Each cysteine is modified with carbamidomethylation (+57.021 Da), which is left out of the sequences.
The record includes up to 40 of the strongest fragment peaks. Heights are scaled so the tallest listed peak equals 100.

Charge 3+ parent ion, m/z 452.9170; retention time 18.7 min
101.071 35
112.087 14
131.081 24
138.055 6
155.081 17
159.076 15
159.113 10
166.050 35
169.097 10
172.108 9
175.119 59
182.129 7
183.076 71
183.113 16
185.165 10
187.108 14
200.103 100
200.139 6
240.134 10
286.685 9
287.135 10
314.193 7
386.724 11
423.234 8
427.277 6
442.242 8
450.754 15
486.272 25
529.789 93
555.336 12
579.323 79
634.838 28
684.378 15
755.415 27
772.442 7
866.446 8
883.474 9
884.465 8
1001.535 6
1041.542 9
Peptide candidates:
- AQVSAQAEQLRR: 0.99
Precursor mass error: +1.6 ppm | Matched intensity: 84% | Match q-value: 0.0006 | Protein's organism: Equus caballus | Residues whose order the peaks leave open: A1-Q2, A7-E8, Q9-R11
Peak identities:
101.071  Imm-Q
112.087  Imm-R-NH3
131.081  internal SA-CO
159.076  internal SA
159.113  internal VS-CO
169.097  internal VS-H2O
172.108  a2
175.119  y1
183.076  b2-NH3
187.108  internal VS
200.103  b2
286.685  y4 2+
287.135  internal SAQ
314.193  y2-NH3
386.724  y6 2+
427.277  y3-NH3
442.242  y7-NH3 2+
450.754  y7 2+
486.272  y8 2+
529.789  y9 2+
555.336  y4-NH3
579.323  y10 2+
634.838  y11-NH3 2+
684.378  y5-NH3
755.415  y6-NH3
772.442  y6
883.474  y7-NH3
1041.542  y9-NH3

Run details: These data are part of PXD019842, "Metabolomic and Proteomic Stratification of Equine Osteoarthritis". In terms of species, the sample is from Equus caballus. The sample: material: synovial fluid; extract: ProteoMiner depleted. Proteolytic enzyme: trypsin. MS instrument: Q Exactive.